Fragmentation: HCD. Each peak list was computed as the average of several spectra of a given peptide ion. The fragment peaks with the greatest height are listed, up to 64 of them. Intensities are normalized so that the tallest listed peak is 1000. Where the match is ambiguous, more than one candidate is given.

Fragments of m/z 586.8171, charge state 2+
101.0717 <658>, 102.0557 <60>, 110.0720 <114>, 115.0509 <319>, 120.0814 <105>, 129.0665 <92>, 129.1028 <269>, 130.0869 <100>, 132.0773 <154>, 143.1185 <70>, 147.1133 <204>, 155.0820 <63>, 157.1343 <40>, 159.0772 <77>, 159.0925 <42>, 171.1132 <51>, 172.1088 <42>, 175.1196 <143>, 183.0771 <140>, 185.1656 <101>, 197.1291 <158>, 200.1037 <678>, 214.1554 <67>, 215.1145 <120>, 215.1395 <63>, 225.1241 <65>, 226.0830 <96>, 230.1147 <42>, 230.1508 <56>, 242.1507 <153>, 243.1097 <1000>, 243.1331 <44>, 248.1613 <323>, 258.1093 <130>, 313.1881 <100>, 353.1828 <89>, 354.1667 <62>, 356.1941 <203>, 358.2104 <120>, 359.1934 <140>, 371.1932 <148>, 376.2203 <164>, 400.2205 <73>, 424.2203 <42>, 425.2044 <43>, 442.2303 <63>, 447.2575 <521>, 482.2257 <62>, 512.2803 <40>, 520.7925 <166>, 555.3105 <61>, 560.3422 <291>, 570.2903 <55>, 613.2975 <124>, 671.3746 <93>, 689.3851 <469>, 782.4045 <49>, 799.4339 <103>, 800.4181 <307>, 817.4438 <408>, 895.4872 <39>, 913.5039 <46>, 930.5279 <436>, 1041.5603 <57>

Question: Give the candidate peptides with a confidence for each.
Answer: [Carbamyl]-AQLQEIAQTK
Conf.: 99%

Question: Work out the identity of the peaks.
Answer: 101.0717 = imm. Q | 102.0557 = imm. E | 115.0509 = b1 | 129.1028 = y1-H2O | 130.0869 = y1-NH3 | 147.1133 = y1 | 172.1088 = internal AQ-CO | 200.1037 = internal AQ | 214.1554 = internal QL-CO | 215.1145 = a2 | 215.1395 = internal EI-CO | 225.1241 = internal EI-H2O | 226.0830 = b2-NH3 | 230.1147 = internal QT | 230.1508 = y2-H2O | 242.1507 = internal QL | 243.1097 = b2 | 243.1331 = internal EI | 248.1613 = y2 | 258.1093 = internal QE | 313.1881 = internal IAQ | 353.1828 = internal LQE-H2O | 356.1941 = b3 | 358.2104 = y3-H2O | 359.1934 = y3-NH3 | 371.1932 = internal LQE | 376.2203 = y3 | 400.2205 = y7-H2O++ | 442.2303 = internal QEIA | 447.2575 = y4 | 520.7925 = y9-H2O++ | 560.3422 = y5 | 613.2975 = b5 | 671.3746 = y6-H2O | 689.3851 = y6 | 799.4339 = y7-H2O | 800.4181 = y7-NH3 | 817.4438 = y7 | 913.5039 = y8-NH3 | 930.5279 = y8 | 1041.5603 = y9-NH3

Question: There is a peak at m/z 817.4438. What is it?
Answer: m/z 817.4438 is due to y7, that is, the last 7 residues (QEIAQTK), charge 1+.

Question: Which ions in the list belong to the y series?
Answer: y1, y2, y3, y4, y5, y6, y7 and y8.

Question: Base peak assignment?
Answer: m/z: 243.1097 | Ion: b2 | Description: the first 2 residues (AQ), charge 1+

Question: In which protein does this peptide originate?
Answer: Large ribosomal subunit protein uL11 (rplK, P0A7J7), residues 104 to 113.